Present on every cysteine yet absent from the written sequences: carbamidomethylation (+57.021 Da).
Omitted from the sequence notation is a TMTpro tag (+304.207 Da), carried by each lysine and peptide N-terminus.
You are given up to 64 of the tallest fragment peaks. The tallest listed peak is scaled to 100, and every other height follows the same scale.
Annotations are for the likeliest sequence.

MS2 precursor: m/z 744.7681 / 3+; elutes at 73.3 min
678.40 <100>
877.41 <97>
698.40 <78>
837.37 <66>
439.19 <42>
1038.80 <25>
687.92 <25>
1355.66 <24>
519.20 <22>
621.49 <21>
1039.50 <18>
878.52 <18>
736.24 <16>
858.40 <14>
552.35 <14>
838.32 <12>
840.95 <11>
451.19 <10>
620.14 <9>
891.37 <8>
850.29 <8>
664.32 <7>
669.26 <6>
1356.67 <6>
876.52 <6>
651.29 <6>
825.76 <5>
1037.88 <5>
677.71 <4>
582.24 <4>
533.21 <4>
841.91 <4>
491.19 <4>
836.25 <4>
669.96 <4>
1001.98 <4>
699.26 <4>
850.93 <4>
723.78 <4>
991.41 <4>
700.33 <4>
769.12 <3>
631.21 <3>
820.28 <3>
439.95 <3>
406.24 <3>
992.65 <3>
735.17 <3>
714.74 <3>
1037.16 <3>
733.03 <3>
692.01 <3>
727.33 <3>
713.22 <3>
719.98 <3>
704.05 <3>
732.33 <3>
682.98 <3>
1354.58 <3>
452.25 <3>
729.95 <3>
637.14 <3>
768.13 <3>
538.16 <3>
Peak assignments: 439.19 y5^2+, 451.19 y1, 452.25 y1 isotope, 552.35 y2, 620.14 b3-17, 621.49 y9^2+, 651.29 y3, 678.40 b11^2+, 698.40 y11^2+, 736.24 b4, 837.37 b5, 838.32 b5 isotope, 840.95 b14^2+, 877.41 y5, 878.52 y5 isotope, 891.37 b15^2+, 991.41 b7, 1355.66 b11, 1356.67 b11 isotope
Peptide candidates:
1) NAFVTPGPPGIPEVTK	99%
Elemental formula: C91[13C]14H168N20[15N]4O28
Calculated monoisotopic mass: 2231.2811 Da
Intensity explained: 68%
Bonds covered: 7 of 15
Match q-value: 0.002
From protein: Titin (TTN, Q8WZ42)
Residues: 27988-28003
Species: Homo sapiens

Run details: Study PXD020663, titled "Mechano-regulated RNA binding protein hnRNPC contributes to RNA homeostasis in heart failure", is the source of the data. The biological source of the sample is Homo sapiens. Proteins were subjected to digestion with trypsin. Peptides were fragmented with CID and the spectra were recorded on Orbitrap Fusion Lumos. Fragment masses are of low resolution, good to about 0.5 m/z.